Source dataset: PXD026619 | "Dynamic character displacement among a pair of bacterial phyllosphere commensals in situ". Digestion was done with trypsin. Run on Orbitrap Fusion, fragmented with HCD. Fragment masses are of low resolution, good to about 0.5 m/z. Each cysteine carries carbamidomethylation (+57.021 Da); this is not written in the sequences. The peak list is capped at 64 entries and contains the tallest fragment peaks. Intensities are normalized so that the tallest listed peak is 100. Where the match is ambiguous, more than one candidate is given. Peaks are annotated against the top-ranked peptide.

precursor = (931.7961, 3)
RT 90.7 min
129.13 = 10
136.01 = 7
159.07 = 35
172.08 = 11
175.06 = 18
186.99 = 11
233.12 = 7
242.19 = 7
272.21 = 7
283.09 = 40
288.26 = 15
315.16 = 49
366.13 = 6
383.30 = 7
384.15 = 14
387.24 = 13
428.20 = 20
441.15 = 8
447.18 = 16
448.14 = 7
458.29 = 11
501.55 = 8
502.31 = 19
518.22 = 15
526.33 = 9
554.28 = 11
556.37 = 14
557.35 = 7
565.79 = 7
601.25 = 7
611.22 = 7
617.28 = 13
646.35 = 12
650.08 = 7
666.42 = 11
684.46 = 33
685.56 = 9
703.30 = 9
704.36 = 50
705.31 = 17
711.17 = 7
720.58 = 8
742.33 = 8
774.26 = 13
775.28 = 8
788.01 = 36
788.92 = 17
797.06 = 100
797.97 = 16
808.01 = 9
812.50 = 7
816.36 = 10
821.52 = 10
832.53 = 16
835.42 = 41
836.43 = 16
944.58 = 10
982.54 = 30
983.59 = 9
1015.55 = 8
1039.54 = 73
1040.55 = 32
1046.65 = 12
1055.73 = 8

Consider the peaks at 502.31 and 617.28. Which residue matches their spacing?
Gap: 114.97 | Match: aspartate (D) | Residue mass: 115.03

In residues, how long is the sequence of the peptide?
26 residues long.

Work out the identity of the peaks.
b2	129.13
imm. Y	136.01
imm. W	159.07
y1	175.06
y2	288.26
b3	315.16
y3	387.24
b4	428.20
y4	502.31
b5	556.37
b10(2+)	565.79
b11(2+)	601.25
y5	617.28
b12(2+)	650.08
b6-H2O	666.42
b6	684.46
b6 13C	685.56
y6	704.36
y6 13C	705.31
b14(2+)	742.33
y15-H2O(2+)	788.01
y15(2+)	797.06
b16-H2O(2+)	812.50
b16(2+)	821.52
y16(2+)	832.53
y7	835.42
y7 13C	836.43
b8	944.58
y8	982.54
y8 13C	983.59
b9	1015.55
y9	1039.54
y9 13C	1040.55
y20-H2O(2+)	1046.65
y20(2+)	1055.73

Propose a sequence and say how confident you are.
GAWLKQPYADAPGQTGLGFMSDDVIR, probability 99%

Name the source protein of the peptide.
Amidohydrolase family protein (N4G62_14885, A0ABU5LU81, Sphingomonas sanguinis), residues 319 to 344.